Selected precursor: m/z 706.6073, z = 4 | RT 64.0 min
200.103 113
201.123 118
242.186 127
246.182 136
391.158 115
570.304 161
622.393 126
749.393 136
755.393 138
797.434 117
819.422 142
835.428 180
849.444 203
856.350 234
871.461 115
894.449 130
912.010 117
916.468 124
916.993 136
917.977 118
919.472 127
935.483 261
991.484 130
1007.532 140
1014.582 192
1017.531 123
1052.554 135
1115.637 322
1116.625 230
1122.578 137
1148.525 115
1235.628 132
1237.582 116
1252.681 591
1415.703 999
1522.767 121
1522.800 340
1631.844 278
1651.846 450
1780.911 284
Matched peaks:
| m/z | ion |
|---|---|
| 246.182 | y2 |
| 391.158 | b7-H2O++ |
| 797.434 | y15++ |
| 856.350 | b8 |
| 1014.582 | y10 |
| 1115.637 | y11 |
| 1252.681 | y12 |
Putative IDs:
* M[+15.9949]GHQNNTGFNLEVLHTDGEAGILIVK (about even, 60%)
Neutral mass: 2822.400 Da

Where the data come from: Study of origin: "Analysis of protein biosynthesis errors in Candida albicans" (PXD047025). The sample analysed here came from Candida albicans. Experimental condition: strain: T0; genotype: wild type; material: cells; medium: YPD; time: exponential phase (OD 1.0-1.5). Protein cleavage by trypsin. Measurements were performed with Q Exactive as the instrument.